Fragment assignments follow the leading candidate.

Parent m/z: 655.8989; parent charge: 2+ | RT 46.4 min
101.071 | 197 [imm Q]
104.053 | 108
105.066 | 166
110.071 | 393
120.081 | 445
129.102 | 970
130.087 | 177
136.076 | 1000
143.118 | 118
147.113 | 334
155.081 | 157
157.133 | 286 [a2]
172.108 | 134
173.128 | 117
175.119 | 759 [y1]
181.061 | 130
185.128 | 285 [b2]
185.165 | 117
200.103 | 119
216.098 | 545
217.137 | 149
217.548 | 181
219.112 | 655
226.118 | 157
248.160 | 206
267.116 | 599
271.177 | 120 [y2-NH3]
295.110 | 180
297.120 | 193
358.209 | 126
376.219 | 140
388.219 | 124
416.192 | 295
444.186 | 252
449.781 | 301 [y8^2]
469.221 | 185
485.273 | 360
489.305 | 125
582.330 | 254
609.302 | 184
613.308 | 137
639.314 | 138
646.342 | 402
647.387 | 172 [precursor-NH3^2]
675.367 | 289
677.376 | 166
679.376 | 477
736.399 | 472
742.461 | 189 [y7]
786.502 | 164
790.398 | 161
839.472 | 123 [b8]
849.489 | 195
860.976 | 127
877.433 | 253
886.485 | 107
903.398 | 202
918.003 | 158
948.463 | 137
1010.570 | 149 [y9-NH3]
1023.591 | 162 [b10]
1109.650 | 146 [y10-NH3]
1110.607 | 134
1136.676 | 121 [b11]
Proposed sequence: AIVERAAQLAIR (secure)
Molecular formula: C57H103N19O16
Calculated monoisotopic mass: 1309.7830 Da
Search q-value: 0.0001
Neutral mass: 1309.783 Da

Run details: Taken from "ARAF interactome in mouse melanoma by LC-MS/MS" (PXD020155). The sample derives from Mus musculus. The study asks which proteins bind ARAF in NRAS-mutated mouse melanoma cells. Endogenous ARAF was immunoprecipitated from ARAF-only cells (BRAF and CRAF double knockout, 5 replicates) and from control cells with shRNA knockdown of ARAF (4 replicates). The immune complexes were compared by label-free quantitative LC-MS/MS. Enzyme used for proteolysis: trypsin. Spectra were recorded on Q Exactive HF-X using HCD fragmentation.